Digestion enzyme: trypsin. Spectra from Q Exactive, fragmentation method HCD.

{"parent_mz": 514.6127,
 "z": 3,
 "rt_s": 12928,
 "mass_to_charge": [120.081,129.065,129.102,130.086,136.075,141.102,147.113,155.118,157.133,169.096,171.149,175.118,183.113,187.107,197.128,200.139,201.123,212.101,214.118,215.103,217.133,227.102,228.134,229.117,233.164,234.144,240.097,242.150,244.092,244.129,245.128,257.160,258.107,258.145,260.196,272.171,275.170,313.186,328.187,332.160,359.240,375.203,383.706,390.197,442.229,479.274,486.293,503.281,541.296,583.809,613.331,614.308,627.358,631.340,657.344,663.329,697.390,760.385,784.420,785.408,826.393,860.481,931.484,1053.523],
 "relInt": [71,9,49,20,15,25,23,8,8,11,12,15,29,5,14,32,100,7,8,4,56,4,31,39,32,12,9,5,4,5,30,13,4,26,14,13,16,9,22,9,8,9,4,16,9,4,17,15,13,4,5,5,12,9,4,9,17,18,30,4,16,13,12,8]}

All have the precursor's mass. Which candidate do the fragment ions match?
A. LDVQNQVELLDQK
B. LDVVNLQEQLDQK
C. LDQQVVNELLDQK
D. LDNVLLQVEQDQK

Best fit: B
Count the b and y ions that match: 7 for A, 10 for B, 6 for C and 6 for D.

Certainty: confident, 99%
What each peak is: 129.102 [y1-H2O], 130.086 [y1-NH3], 147.113 [y1], 201.123 [a2], 229.117 [b2], 257.160 [y2-H2O], 258.145 [y2-NH3], 275.170 [y2], 313.186 [VVN internal], 328.187 [b3], 390.197 [y3], 503.281 [y4], 541.296 [b5], 613.331 [y5-H2O], 614.308 [y5-NH3], 631.340 [y5], 657.344 [y11^2+], 760.385 [y6]